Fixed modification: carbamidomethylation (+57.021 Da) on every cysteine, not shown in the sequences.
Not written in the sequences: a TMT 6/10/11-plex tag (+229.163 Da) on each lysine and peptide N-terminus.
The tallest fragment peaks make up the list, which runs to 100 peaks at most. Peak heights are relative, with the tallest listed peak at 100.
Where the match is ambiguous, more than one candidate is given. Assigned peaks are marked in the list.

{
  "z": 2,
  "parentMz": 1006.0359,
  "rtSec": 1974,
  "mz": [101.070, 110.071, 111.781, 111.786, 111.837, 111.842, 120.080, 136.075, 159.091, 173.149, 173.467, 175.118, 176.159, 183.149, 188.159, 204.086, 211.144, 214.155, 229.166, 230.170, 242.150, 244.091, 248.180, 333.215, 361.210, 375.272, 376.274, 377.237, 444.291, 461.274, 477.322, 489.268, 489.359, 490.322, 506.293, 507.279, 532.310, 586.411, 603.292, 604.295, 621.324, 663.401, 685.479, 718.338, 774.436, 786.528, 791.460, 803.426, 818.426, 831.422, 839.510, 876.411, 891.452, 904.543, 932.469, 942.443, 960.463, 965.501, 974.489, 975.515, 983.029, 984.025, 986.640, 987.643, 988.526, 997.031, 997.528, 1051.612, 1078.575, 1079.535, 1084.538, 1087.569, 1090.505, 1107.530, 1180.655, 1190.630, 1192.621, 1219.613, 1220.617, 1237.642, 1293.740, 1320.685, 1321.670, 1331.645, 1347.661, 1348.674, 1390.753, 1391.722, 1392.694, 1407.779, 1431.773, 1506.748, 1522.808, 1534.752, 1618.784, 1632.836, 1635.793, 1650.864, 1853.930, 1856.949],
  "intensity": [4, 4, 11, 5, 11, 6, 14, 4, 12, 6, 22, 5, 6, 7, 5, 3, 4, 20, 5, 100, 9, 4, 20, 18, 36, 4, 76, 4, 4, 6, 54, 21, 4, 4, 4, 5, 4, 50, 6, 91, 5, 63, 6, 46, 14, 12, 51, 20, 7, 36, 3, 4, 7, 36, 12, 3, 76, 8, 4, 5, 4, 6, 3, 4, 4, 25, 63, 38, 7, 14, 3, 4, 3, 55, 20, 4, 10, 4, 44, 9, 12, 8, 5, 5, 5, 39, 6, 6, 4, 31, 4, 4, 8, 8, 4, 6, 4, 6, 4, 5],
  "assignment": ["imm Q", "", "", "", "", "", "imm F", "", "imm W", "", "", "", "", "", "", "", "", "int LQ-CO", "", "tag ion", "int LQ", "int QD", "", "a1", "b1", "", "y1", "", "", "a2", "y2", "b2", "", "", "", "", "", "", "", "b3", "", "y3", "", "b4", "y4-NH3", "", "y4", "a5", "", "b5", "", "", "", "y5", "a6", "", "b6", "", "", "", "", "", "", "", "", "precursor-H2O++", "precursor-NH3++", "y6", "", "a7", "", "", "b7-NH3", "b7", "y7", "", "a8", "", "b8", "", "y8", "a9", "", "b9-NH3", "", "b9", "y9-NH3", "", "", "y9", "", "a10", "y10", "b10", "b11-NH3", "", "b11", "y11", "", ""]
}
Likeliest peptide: MQDNLEFLQWTK
P(correct): 0.99
Modifications: only the fixed ones; Formula: C86[13C]8H145N19[15N]2O25S; Monoisotopic mass: 2010.0650 Da; Precursor mass error: -3.9 ppm; Intensity explained: 77%; Bond coverage: 11 of 11; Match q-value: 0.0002; Protein: Putative microtubule binding protein (CTHT_0022150, G0S410); Protein positions: 88-99; Taxon: Chaetomium thermophilum; Stretches of unproven order: none

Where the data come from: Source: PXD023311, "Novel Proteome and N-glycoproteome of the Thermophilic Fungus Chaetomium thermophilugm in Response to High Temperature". Source species: Thermochaetoides thermophila. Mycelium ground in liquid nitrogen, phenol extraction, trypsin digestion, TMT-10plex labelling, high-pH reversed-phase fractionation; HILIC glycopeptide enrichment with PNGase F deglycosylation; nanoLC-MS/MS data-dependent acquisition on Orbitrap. Experimental condition: strain: CGMCC 3.17990; material: mycelium; medium: CCM medium; time: 3 days growth; temperature: 30, 50 and 55 °C mixed in one TMT set; fraction: 10. Proteolysis was carried out with trypsin. Which instrument and fragmentation? Q Exactive Plus and HCD.